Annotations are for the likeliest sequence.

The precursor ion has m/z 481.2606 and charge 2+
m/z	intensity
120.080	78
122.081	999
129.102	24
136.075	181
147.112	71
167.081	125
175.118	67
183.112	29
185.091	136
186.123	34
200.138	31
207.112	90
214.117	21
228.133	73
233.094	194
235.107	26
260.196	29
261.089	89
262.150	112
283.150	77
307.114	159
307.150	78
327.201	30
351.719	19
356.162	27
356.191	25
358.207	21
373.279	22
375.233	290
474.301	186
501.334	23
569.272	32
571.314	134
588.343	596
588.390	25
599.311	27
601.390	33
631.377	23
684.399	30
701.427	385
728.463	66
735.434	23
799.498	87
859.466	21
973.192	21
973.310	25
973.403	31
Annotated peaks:
y1+ 175.118
y2+ 262.150
y3+ 375.233
y4+ 474.301
y5+ 588.343
y6+ 701.427
b2+ 261.089
y3-NH3+ 358.207
y5-NH3+ 571.314
y6-NH3+ 684.399
b3-H2O+ 356.162
b5-H2O+ 569.272
a2+ 233.094
int NV-CO 186.123
int IN-CO 200.138
int NV 214.117
int IN 228.133
int INV 327.201
Shortlist: {"EMINVLSR": "99%"}
Calculated mass: 960.5063 Da
Bonds covered: 6 of 7
Source protein: Dynamin (SS50377_14011, V6LP58)
Measured neutral mass: 960.507 Da
Residues whose order the peaks leave open: E1-M2
Likely interfering peptide: YANIQLIK/2 at m/z 481.79, with y1+ 147.112, b2+ 235.107, y2+ 260.196, y3+ 373.279, y4+ 501.334, y6+ 728.463, y7+ 799.498

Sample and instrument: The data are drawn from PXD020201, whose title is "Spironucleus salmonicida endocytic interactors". Species of origin: Spironucleus salmonicida. The study looks at the endocytic system of Giardia lamblia and related metamonads, including clathrin heavy chain (CHC) and light chain across lineages. For Spironucleus salmonicida, HA-tagged CHC interactors were identified by native (non-cross-linked) co-immunoprecipitation, with co-IPs from non-transgenic wild-type parasites as controls. Conditions of this sample: extract: native anti-HA co-immunoprecipitation eluate. Protease used: trypsin. Data acquired on Orbitrap Fusion Lumos.